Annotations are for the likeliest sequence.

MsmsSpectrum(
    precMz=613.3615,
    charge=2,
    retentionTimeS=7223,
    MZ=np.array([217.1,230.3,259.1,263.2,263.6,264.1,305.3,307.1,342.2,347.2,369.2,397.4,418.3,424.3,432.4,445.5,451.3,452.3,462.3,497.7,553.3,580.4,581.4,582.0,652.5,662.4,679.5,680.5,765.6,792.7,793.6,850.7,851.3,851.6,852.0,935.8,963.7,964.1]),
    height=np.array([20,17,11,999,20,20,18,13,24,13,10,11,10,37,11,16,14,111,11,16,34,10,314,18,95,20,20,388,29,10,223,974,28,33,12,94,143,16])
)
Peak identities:
- 263.2: y(2)
- 452.3: b(1)
- 581.4: b(2)
- 680.5: b(3)
- 793.6: b(4)
- 850.7: b(5)
- 963.7: b(6)
- 662.4: b(3)-H2O
- 424.3: a(1)
- 553.3: a(2)
- 652.5: a(3)
- 765.6: a(4)
- 935.8: a(6)
Rank 1: (tmtpro)-FEVLGIPF
Assignment confidence: very high
Also possible: none
Modifications: a TMTpro tag on the N-terminus | Chemical formula: C55[13C]7H93N9[15N]2O14 | Share of listed intensity explained: 90% | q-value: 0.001 | Organism: Homo sapiens | Measured neutral mass: 1224.708 Da | Order not fixed by the main ion series: P7-F8

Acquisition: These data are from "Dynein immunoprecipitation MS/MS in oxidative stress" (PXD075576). Material from Homo sapiens was analysed. Cleaved with trypsin. The measurements used Orbitrap Eclipse as the mass spectrometer and HCD for fragmentation. MS2 resolution: low (0.5 m/z tolerance).